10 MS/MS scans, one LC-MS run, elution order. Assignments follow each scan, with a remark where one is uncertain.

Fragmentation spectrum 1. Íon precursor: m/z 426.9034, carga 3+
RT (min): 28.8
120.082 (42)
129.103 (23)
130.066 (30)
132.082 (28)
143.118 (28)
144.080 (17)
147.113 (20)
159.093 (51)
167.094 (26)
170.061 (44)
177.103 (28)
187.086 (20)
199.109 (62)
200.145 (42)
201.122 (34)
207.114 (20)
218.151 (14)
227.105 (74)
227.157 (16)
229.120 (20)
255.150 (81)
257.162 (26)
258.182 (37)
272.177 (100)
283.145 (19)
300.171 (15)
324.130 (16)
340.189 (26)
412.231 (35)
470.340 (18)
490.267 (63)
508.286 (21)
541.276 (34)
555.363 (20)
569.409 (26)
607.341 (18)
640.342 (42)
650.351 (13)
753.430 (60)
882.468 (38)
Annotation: 147.113 y1 +K, 218.151 y2 +A, 412.231 y3 +H[Carbamidomethyl], 541.276 y4 +E, 640.342 y5 +V, 753.430 y6 +L, 882.468 y7 +E, 490.267 y8(2+) +P, 300.171 b2 +WL, 129.103 y1-18, 201.122 y2-17, 272.177 a2, 340.189 int(LPE), 159.093 W immonium
Match: WLPELVEH[Carbamidomethyl]AK
Certainty: 75%

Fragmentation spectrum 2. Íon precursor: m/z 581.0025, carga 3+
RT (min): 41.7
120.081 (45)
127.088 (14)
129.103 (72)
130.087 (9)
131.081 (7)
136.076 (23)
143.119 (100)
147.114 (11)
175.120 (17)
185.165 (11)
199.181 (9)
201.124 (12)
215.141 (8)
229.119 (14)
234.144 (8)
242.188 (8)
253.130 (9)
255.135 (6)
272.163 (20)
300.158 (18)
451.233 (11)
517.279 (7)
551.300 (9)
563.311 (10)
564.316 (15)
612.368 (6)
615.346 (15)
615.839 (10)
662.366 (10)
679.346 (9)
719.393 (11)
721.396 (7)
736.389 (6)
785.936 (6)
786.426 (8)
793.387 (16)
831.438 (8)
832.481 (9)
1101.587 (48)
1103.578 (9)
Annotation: 147.114 y1 +K, 234.144 y2 +S, 563.311 y5 +DLT, 662.366 y6 +V, 719.393 y7 +G, 832.481 y8 +L, 1101.587 y11 +PGD, 551.300 y11(2+), 615.346 y12(2+) +K, 785.936 y15(2+) +EVI, 300.158 b2 +[Carbamidomethyl]-IE, 129.103 y1-18, 130.087 y1-17, 143.119 a1, 272.163 a2, 201.124 int(EV-28), 215.141 int(LT), 229.119 int(EV), 242.188 int(IK)
Match: [Carbamidomethyl]-IEVIKPGDLGVDLTSK
Certainty: 85%
Modified residues: carbamidomethylation on the N-terminus; Molecular formula: C77H133N19O26; Monoisotopic mass: 1739.9669 Da; Mass error: +10.8 ppm; Explained intensity: 61%

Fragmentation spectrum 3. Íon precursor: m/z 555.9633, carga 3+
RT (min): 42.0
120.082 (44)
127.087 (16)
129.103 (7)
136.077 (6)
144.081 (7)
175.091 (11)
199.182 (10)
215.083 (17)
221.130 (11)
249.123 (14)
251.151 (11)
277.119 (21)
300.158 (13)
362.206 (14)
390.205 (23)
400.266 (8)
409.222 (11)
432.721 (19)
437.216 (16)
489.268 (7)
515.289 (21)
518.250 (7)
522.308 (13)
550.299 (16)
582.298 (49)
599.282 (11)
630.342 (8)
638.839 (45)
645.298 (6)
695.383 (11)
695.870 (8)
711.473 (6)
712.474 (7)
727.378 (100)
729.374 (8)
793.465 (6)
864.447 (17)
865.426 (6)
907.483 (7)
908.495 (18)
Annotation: 400.266 y3 +RPK, 727.378 y6 +PDD, 864.447 y7 +H, 432.721 y7(2+), 489.268 y8(2+) +L, 582.298 y10(2+) +GE, 638.839 y11(2+) +I, 695.383 y12(2+) +I, 277.119 b2 +[Formyl]-TF, 390.205 b3 +I, 129.103 y1-18, 249.123 a2, 362.206 a3, 251.151 int(LH), 300.158 int(IGE), 437.216 int(GELH), 120.082 F immonium
Match: [Formyl]-TFIIGELHPDDRPK
Certainty: 75%
Next best: T[Formyl]FIIGELHPDDRPK (prob. 5%)

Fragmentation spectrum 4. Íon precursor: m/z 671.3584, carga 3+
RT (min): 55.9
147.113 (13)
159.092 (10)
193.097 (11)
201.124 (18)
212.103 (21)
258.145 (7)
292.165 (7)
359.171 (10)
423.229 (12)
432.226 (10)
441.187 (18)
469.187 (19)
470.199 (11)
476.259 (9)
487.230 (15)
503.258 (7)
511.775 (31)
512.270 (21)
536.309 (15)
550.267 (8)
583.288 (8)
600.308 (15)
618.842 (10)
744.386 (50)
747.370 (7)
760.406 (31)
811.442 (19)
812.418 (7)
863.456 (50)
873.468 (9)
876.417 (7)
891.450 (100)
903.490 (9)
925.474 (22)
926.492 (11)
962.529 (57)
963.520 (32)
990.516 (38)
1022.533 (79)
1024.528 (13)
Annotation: 147.113 y1 +K, 423.229 y3 +FE, 536.309 y4 +L, 811.442 y6 +FQ, 925.474 y7 +N, 1022.533 y8 +P, 511.775 y8(2+), 476.259 b3 +[Carbamidomethyl]-YVR, 744.386 b7, 891.450 b8 +F, 990.516 b9 +V, 258.145 y2-18, 503.258 y8-17(2+), 193.097 a1, 292.165 a2, 863.456 a8, 962.529 a9, 212.103 int(PN), 359.171 int(PNF), 487.230 int(PNFQ)
Match: [Carbamidomethyl]-YVRPGGGFVPNFQLFEK
Certainty: 70%

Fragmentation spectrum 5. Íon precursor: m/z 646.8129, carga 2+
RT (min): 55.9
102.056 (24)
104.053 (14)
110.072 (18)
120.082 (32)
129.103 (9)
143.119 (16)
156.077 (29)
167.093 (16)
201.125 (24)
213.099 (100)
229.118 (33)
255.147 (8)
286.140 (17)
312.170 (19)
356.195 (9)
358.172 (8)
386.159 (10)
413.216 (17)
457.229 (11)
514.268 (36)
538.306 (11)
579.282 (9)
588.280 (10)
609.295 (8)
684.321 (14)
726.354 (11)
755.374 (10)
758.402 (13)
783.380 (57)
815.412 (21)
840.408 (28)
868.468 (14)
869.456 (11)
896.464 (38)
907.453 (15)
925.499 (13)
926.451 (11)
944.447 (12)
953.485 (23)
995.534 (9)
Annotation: none
Match: unknown

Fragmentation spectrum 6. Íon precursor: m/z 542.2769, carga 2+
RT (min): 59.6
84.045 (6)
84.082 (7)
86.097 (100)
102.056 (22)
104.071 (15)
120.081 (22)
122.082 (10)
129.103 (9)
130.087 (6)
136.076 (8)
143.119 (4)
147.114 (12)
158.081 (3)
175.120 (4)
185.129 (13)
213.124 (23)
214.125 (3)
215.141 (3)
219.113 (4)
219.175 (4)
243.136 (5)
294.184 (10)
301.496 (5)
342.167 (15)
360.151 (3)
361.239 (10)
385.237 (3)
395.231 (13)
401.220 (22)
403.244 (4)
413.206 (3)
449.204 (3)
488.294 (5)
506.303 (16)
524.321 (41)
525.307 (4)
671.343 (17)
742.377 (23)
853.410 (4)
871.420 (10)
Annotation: 147.114 y1 +K, 294.184 y2 +F, 395.231 y3 +T, 671.343 y5 +FE, 742.377 y6 +A, 871.420 y7 +E, 213.124 b2 +[Formyl]-AL, 342.167 b3 +E, 413.206 b4 +A, 129.103 y1-18, 130.087 y1-17, 853.410 y7-18, 185.129 a2, 215.141 int(LE-28), 219.113 int(AF), 243.136 int(LE), 449.204 int(AFET), 84.045 E-18 immonium, 84.082 K-17 immonium, 86.097 L/I immonium, 102.056 E immonium, 120.081 F immonium
Match: [Formyl]-ALEAFETFK
Certainty: 85%
Modified residues: formylation on the N-terminus; Molecular formula: C51H74N10O16; Monoisotopic mass: 1082.5284 Da; Mass error: +10.0 ppm; Explained intensity: 67%

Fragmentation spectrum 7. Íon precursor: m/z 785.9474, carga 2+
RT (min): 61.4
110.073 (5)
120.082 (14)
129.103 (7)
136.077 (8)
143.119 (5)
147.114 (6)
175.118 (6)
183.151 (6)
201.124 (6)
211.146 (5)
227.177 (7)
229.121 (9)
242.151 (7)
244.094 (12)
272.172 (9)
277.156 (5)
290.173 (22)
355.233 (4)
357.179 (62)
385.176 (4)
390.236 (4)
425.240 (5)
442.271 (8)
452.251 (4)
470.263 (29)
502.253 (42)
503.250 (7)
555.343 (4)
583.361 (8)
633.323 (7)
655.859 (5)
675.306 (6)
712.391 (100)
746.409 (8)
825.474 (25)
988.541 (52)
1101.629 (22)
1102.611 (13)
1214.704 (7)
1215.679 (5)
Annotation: 147.114 y1 +K, 290.173 y2 +E[Methyl], 502.253 y4 +PD, 712.391 y6 +PL, 825.474 y7 +I, 988.541 y8 +Y, 1101.629 y9 +I, 1214.704 y10 +L, 229.121 b2 +LD, 357.179 b3 +Q, 470.263 b4 +L, 746.409 b6 +IY, 129.103 y1-18, 452.251 b4-18, 201.124 a2, 442.271 a4, 183.151 int(IP-28), 211.146 int(IP), 227.177 int(LI), 242.151 int(QL), 244.094 int(DQ), 277.156 int(IY), 355.233 int(QLI), 136.077 Y immonium
Match: LDQLIYIPLPDE[Methyl]K
Certainty: 85%
Modified residues: methylation on E12; Molecular formula: C74H119N15O22; Monoisotopic mass: 1569.8654 Da; Mass error: +9.4 ppm; Explained intensity: 81%

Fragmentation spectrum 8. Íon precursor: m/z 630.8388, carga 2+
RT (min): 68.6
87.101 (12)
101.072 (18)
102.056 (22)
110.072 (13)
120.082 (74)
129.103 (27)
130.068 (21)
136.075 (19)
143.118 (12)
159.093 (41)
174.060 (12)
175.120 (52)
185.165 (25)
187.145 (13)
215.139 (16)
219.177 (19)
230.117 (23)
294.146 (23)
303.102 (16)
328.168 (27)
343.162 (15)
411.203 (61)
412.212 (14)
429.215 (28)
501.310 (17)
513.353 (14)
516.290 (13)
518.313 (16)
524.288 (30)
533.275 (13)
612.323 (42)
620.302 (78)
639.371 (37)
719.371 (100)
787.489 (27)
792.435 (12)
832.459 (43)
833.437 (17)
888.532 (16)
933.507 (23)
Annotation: 175.120 y1 +R, 533.275 y4 +EQT, 620.302 y5 +S, 719.371 y6 +V, 832.459 y7 +L, 933.507 y8 +T, 328.168 b2 +[Formyl]-LW, 429.215 b3 +T, 411.203 b3-18, 524.288 b4-18, 187.145 int(TL-28), 215.139 int(TL), 230.117 int(QT), 101.072 Q immonium, 102.056 E immonium, 159.093 W immonium
Match: [Formyl]-LWTLVSEQTR
Certainty: 85%
Modified residues: formylation on the N-terminus; Molecular formula: C56H89N15O18; Monoisotopic mass: 1259.6510 Da; Mass error: +9.5 ppm; Explained intensity: 53%

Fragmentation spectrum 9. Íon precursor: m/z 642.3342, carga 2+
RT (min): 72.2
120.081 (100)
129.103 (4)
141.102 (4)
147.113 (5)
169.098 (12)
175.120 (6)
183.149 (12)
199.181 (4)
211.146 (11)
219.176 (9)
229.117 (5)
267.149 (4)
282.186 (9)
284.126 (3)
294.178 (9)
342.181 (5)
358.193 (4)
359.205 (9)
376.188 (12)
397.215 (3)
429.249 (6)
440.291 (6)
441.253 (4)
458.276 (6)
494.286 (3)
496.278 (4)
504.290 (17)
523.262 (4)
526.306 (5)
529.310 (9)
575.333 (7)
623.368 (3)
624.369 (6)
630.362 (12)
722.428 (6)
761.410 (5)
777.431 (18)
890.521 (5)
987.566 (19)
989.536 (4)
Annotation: 147.113 y1 +K, 504.290 y4 +PIM[Oxidation], 575.333 y5 +A, 761.410 y6 +W, 229.117 b2 +[Formyl]-TV, 376.188 b3 +F, 523.262 b4 +F, 129.103 y1-18, 440.291 y4-64, 141.102 int(AP-28), 169.098 int(AP), 183.149 int(PI-28), 211.146 int(PI), 282.186 int(API), 120.081 F immonium
Match: [Formyl]-TVFFWAPIM[Oxidation]K
Certainty: 70%
Next best: [Formyl]-TVFFWAP[Oxidation]IMK (prob. 15%)

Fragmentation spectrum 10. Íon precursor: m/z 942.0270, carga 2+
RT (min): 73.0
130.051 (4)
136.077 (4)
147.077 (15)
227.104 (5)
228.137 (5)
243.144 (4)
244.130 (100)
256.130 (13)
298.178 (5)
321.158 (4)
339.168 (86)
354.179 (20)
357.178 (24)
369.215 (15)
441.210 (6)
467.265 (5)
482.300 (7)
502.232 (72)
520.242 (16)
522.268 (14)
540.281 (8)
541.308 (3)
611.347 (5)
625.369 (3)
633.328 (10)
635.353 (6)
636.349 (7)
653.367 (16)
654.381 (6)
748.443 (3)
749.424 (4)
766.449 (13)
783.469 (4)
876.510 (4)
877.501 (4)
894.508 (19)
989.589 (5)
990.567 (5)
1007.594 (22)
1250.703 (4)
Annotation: 147.077 y1 +Q, 244.130 y2 +P, 256.130 b2 +[Formyl]-NI, 357.178 b3 +T, 520.242 b4 +Y, 633.328 b5 +L, 130.051 y1-17, 227.104 y2-17, 467.265 y4-18, 1007.594 y9-18, 339.168 b3-18, 502.232 b4-18, 228.137 a2, 354.179 int(PAGQ), 441.210 int(PAGQS), 540.281 int(PAGQSV), 136.077 Y immonium
Match: [Formyl]-NITYLPAGQSVLLQLPQ
Certainty: 40%

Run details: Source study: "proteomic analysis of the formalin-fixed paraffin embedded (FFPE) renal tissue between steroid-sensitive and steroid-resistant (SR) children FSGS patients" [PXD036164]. Source organism: Homo sapiens. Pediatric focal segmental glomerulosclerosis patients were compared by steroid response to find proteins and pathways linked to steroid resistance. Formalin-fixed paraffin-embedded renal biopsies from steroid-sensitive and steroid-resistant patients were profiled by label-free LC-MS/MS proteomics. The digest was prepared with trypsin. How were the spectra acquired? On Q Exactive HF, using HCD.